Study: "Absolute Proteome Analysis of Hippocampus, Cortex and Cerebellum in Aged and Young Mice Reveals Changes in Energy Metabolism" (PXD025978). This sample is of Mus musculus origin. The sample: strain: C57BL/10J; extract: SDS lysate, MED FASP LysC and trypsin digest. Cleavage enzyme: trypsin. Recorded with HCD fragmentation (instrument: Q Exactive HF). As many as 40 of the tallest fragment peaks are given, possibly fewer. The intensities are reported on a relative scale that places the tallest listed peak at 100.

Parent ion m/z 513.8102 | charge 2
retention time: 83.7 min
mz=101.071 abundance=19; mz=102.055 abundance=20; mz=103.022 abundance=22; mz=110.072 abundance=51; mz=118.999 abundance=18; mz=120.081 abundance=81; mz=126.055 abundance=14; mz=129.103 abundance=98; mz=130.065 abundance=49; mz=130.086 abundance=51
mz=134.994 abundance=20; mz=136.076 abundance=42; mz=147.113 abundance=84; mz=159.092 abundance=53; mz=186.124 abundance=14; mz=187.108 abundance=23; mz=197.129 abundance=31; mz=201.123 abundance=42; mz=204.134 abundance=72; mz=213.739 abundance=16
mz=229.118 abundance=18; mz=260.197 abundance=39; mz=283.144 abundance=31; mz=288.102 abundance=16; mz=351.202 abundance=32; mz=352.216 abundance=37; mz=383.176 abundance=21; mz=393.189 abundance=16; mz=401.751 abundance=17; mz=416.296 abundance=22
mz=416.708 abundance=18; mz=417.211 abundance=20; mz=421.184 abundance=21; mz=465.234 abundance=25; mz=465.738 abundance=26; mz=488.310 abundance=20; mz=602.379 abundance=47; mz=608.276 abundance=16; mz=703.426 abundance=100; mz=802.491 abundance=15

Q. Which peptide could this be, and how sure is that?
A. [-17.0265]-QLVTWRLK (99%)

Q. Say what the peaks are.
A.
  147.113 y1
  260.197 y2
  416.296 y3
  602.379 y4
  703.426 y5
  352.216 y5 2+
  802.491 y6
  401.751 y6 2+
  129.103 y1-H2O
  130.086 y1-NH3
  197.129 a2
  101.071 immonium Q
  159.092 immonium W

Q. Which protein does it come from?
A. Translin-associated protein X (Tsnax, Q9QZE7), residues 174 to 181.

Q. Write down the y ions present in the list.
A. y1, y2, y3, y4, y5 and y6.